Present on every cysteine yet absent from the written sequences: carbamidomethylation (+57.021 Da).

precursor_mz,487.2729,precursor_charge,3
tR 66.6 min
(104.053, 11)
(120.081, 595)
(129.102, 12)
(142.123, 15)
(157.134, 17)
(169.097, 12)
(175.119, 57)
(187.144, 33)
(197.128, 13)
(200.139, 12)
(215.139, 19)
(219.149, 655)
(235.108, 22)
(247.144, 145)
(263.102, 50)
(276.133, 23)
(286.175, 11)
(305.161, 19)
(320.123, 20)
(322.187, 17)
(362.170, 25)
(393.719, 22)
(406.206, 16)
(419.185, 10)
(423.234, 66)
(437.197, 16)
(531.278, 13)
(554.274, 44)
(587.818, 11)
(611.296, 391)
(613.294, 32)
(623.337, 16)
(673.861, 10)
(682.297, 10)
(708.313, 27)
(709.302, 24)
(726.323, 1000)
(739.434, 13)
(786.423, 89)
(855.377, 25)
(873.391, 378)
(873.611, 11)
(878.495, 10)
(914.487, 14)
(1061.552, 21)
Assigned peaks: 120.08 is imm F | 786.42 is y6 | 175.12 is y1 | 187.14 is a2 | 393.72 is y6²⁺ | 1061.55 is y8 | 215.14 is b2 | 623.34 is y10²⁺ | 914.49 is y7 | 197.13 is b2-H2O | 531.28 is y8²⁺ | 587.82 is y9²⁺ | 286.18 is b3 | 673.86 is y11²⁺
Peptide candidates: {"ITAIFQPHLYTR": 0.99}
Modifications: none
Molecular formula: C69H106N18O17
Theoretical neutral mass: 1458.7983 Da
Error: -1.0 ppm
Backbone bonds with an ion: 7 of 11
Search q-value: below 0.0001
Measured neutral mass: 1458.797 Da
Probably mixed in: VFDGMTFR, 2+, precursor 486.73. Ions: 247.14 is b2 | 322.19 is y2 | 362.17 is b3 | 423.23 is y3 | 554.27 is y4 | 611.30 is y5 | 726.32 is y6 | 873.39 is y7

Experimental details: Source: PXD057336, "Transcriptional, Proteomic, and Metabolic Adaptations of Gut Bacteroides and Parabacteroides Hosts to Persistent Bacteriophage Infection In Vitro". Digestion enzyme: trypsin. These are HCD spectra acquired on Orbitrap Exploris 480.